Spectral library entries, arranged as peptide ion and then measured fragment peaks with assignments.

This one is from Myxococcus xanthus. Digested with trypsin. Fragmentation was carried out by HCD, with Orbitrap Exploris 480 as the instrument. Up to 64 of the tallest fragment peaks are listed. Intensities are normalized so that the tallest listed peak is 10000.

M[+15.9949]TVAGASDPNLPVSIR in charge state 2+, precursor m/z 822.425
#1 (250.093, 615)
#2 (254.150, 226) [int(TVA-H2O)]
#3 (256.128, 353)
#4 (263.069, 439)
#5 (266.150, 593)
#6 (272.161, 256) [int(TVA)]
#7 (284.161, 449) [b3-CH4SO]
#8 (288.203, 271) [y2]
#9 (302.153, 857)
#10 (304.132, 1122)
#11 (311.171, 216)
#12 (313.151, 211)
#13 (320.164, 957) [a3]
#14 (330.148, 1633) [b3-H2O]
#15 (348.159, 4907) [b3]
#16 (355.197, 783) [b4-CH4SO]
#17 (358.211, 265) [y3-NH3]
#18 (359.140, 246)
#19 (364.117, 184)
#20 (374.172, 189)
#21 (375.234, 1038) [y3]
#22 (382.210, 212)
#23 (401.186, 561) [b4-H2O]
#24 (402.166, 281)
#25 (419.196, 1451) [b4]
#26 (448.272, 261) [y8++]
#27 (458.204, 476) [b5-H2O]
#28 (465.248, 273)
#29 (474.307, 234) [y4]
#30 (476.221, 369) [b5]
#31 (483.250, 250)
#32 (501.238, 421)
#33 (502.235, 289)
#34 (519.258, 378) [a6]
#35 (529.242, 941) [b6-H2O]
#36 (547.252, 505) [b6]
#37 (571.356, 5557) [y5]
#38 (586.316, 270)
#39 (616.277, 333) [b7-H2O]
#40 (634.287, 229) [b7]
#41 (655.418, 435)
#42 (684.436, 366) [y6]
#43 (726.347, 284)
#44 (731.308, 279) [b8-H2O]
#45 (749.312, 687) [b8]
#46 (798.482, 283) [y7]
#47 (813.418, 478) [precursor-H2O++]
#48 (814.405, 369)
#49 (895.535, 10000) [y8]
#50 (1009.497, 189) [b11-CH4SO]
#51 (1010.561, 1699) [y9]
#52 (1055.493, 334)
#53 (1073.487, 525) [b11]
#54 (1097.593, 4482) [y10]
#55 (1168.630, 1582) [y11]
#56 (1173.594, 405)
#57 (1208.638, 282)
#58 (1225.653, 6675) [y12]
#59 (1278.681, 202) [y13-H2O]
#60 (1279.679, 299) [y13-H2O 13C]
#61 (1296.690, 7280) [y13]
#62 (1395.763, 1365) [y14]
#63 (1398.668, 226)
#64 (1497.791, 217)
Confidence: 99%

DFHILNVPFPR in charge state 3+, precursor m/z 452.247
#1 (251.149, 350) [int(HI)]
#2 (255.144, 1176) [y2-NH3]
#3 (258.650, 1986) [y4++]
#4 (272.172, 1995) [y2]
#5 (297.640, 378)
#6 (299.668, 480) [y5-NH3++]
#7 (333.178, 350)
#8 (342.174, 463)
#9 (371.189, 297)
#10 (374.684, 419)
#11 (397.709, 336)
#12 (400.161, 3120) [b3]
#13 (403.191, 352)
#14 (419.237, 1703) [y3]
#15 (434.133, 363)
#16 (434.200, 1940)
#17 (435.194, 614)
#18 (478.278, 370) [int(HILN)]
#19 (513.244, 1906) [b4]
#20 (516.293, 10000) [y4]
#21 (529.340, 380)
#22 (537.769, 316)
#23 (600.378, 614)
#24 (605.283, 280)
#25 (611.295, 317)
#26 (626.329, 1438) [b5]
#27 (695.354, 332)
#28 (712.379, 477) [y6-NH3]
#29 (740.372, 2986) [b6]
#30 (1346.547, 319)
Confidence: 99%

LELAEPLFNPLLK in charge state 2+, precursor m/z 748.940
#1 (260.196, 347) [y2]
#2 (268.165, 189)
#3 (269.148, 161)
#4 (296.160, 291) [int(ELA-H2O)]
#5 (300.156, 1263)
#6 (314.171, 2141) [int(ELA)]
#7 (326.153, 421)
#8 (342.165, 166)
#9 (354.143, 273)
#10 (356.218, 2396) [b3]
#11 (372.175, 284)
#12 (382.233, 172)
#13 (385.243, 191)
#14 (399.265, 412)
#15 (413.240, 420)
#16 (425.203, 224)
#17 (427.255, 1305) [b4]
#18 (443.213, 1057) [int(ELAE)]
#19 (467.229, 228)
#20 (470.333, 1874) [y4]
#21 (471.290, 1061) [y8++]
#22 (471.797, 448)
#23 (472.254, 491) [int(PLFN)]
#24 (485.249, 199)
#25 (503.285, 185)
#26 (511.278, 281)
#27 (526.321, 208)
#28 (528.302, 415) [a5]
#29 (556.295, 725) [b5]
#30 (584.384, 617)
#31 (632.322, 242)
#32 (632.786, 204)
#33 (665.359, 233)
#34 (682.392, 298) [int(PLFNPL)]
#35 (683.378, 193)
#36 (688.875, 1302)
#37 (731.450, 720) [y6]
#38 (746.391, 742)
#39 (763.361, 652)
#40 (795.480, 597)
#41 (810.414, 506)
#42 (810.912, 1482)
#43 (844.523, 388) [y7]
#44 (859.953, 534)
#45 (860.449, 2021)
#46 (916.498, 949)
#47 (916.987, 2262)
#48 (924.543, 228)
#49 (941.581, 10000) [y8]
#50 (973.031, 242)
#51 (973.531, 811)
#52 (1029.549, 190)
#53 (1037.552, 266)
#54 (1038.053, 725)
#55 (1052.611, 434) [y9-H2O]
#56 (1070.623, 2048) [y9]
#57 (1073.078, 198)
#58 (1073.580, 412)
#59 (1074.058, 367)
#60 (1133.531, 323)
#61 (1141.661, 2144) [y10]
#62 (1163.608, 295)
#63 (1254.744, 1188) [y11]
#64 (1335.613, 204)
Confidence: 99%

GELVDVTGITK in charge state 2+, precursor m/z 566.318
#1 (254.150, 291)
#2 (258.145, 309) [int(VTG)]
#3 (262.120, 225)
#4 (272.163, 639) [a3]
#5 (288.204, 236)
#6 (300.156, 4419) [b3]
#7 (302.134, 831)
#8 (306.145, 408)
#9 (316.151, 458) [int(DVT)]
#10 (328.188, 372) [int(LVD)]
#11 (349.187, 219)
#12 (355.161, 406)
#13 (361.245, 240) [y3]
#14 (371.230, 474) [a4]
#15 (373.172, 551) [int(DVTG)]
#16 (377.183, 448)
#17 (399.224, 353) [b4]
#18 (413.216, 588)
#19 (418.266, 969) [y4]
#20 (430.241, 329)
#21 (486.258, 559)
#22 (492.262, 673)
#23 (519.314, 1647) [y5]
#24 (538.281, 500)
#25 (542.268, 301)
#26 (557.323, 645)
#27 (557.793, 276)
#28 (585.322, 308)
#29 (587.304, 272)
#30 (591.328, 231)
#31 (598.275, 337)
#32 (599.316, 457)
#33 (618.382, 1752) [y6]
#34 (632.328, 299)
#35 (643.342, 2260)
#36 (684.864, 253)
#37 (691.376, 280)
#38 (704.364, 313)
#39 (705.322, 535)
#40 (715.398, 288) [y7-H2O]
#41 (733.409, 10000) [y7]
#42 (745.409, 775)
#43 (748.844, 287)
#44 (756.419, 464)
#45 (790.446, 240)
#46 (804.453, 236)
#47 (806.362, 751)
#48 (814.465, 501) [y8-H2O]
#49 (816.458, 646)
#50 (827.463, 420)
#51 (832.477, 6255) [y8]
#52 (867.471, 276)
#53 (886.463, 509)
#54 (898.493, 958)
#55 (915.525, 371)
#56 (917.406, 272)
#57 (918.436, 237)
#58 (930.513, 243)
#59 (934.417, 265)
#60 (945.561, 2153) [y9]
#61 (969.540, 325)
#62 (1031.460, 339)
#63 (1036.511, 269)
#64 (1048.480, 834)
Confidence: 99%

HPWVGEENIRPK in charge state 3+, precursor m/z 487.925
#1 (256.144, 1462)
#2 (258.162, 1055)
#3 (267.109, 2162)
#4 (270.109, 3853)
#5 (276.167, 5303)
#6 (284.138, 2197)
#7 (285.116, 1695)
#8 (288.119, 3005)
#9 (310.158, 3463)
#10 (316.182, 1526)
#11 (341.145, 1531)
#12 (359.157, 1370)
#13 (400.274, 2117) [y3]
#14 (403.187, 1517) [b3-H2O]
#15 (414.201, 1624)
#16 (432.702, 2366)
#17 (442.238, 1283) [y11+++]
#18 (444.241, 1063)
#19 (457.253, 4161)
#20 (470.740, 1923)
#21 (471.175, 2834)
#22 (476.247, 1225)
#23 (478.752, 1391)
#24 (479.779, 1135)
#25 (481.921, 1584) [precursor-H2O+++]
#26 (482.253, 1944) [precursor-NH3+++]
#27 (513.354, 1837) [y4]
#28 (520.265, 1067) [b4]
#29 (526.255, 1132)
#30 (546.279, 1872)
#31 (577.285, 1620) [b5]
#32 (585.786, 1125)
#33 (586.203, 3886)
#34 (588.295, 3843)
#35 (605.291, 2166)
#36 (614.297, 10000)
#37 (623.309, 1288)
#38 (627.396, 3167) [y5]
#39 (631.366, 1502)
#40 (635.342, 1387)
#41 (639.326, 1453)
#42 (640.810, 2084)
#43 (647.326, 1201)
#44 (649.815, 8383) [b11-NH3++]
#45 (659.342, 8027)
#46 (662.855, 1909) [y11++]
#47 (672.312, 1206)
#48 (688.317, 1531) [b6-H2O]
#49 (699.302, 6014)
#50 (699.451, 1365)
#51 (706.329, 1342) [b6]
#52 (733.364, 1107)
#53 (744.450, 1582)
#54 (756.440, 1480) [y6]
#55 (757.416, 1242)
#56 (772.447, 5080)
#57 (790.370, 7661)
#58 (827.388, 5889)
#59 (829.469, 2734)
#60 (847.480, 1266)
#61 (940.470, 1874)
#62 (942.496, 2372) [y8]
#63 (1041.566, 1177) [y9]
#64 (1072.519, 1119)
Confidence: 99%